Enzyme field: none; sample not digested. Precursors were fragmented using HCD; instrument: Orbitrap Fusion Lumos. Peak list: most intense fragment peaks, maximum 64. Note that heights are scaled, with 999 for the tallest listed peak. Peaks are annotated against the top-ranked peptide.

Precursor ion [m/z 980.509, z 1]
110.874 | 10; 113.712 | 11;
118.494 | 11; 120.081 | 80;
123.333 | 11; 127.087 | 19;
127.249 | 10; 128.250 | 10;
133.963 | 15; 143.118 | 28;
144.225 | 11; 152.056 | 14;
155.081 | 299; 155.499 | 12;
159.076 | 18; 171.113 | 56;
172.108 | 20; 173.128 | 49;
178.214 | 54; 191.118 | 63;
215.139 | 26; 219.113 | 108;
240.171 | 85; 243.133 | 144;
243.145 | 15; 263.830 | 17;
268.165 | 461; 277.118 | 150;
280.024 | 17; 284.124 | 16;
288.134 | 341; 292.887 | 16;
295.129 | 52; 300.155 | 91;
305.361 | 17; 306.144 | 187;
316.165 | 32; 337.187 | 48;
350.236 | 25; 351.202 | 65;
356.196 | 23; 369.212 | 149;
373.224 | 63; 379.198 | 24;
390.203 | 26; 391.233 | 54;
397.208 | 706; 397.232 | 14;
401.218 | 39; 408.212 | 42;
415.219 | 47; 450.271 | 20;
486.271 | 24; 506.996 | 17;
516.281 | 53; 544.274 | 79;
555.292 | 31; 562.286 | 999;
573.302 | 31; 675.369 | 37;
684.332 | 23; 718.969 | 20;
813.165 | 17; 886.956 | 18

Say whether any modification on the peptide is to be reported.
None to report.

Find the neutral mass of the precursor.
With 1.00728 as the proton mass, (m/z − 1.00728) × 1 = 979.502 Da.

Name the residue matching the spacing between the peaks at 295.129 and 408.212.
A gap of 113.083 fits leucine or isoleucine (L/I), residue mass 113.084.

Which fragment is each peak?
120.081 immonium F | 191.118 a2 | 219.113 b2 | 268.165 internal IPG | 277.118 y2-H2O | 295.129 y2 | 300.155 internal GLE | 306.144 b3 | 369.212 internal ASIP | 390.203 y3-H2O | 397.208 internal PGLE | 401.218 b4-H2O | 408.212 y3 | 516.281 b5 | 544.274 y5-H2O | 555.292 b6-H2O | 562.286 y5 | 573.302 b6 | 675.369 y6

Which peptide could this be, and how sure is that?
FASIPGLEF [firm, 99%]

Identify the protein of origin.
Solute carrier family 15 member 3 (SLC15A3, Q8IY34), residues 474 to 482.

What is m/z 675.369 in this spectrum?
m/z 675.369: y6, the last 6 residues (IPGLEF), charge 1+.

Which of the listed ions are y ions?
y2, y3, y5 and y6.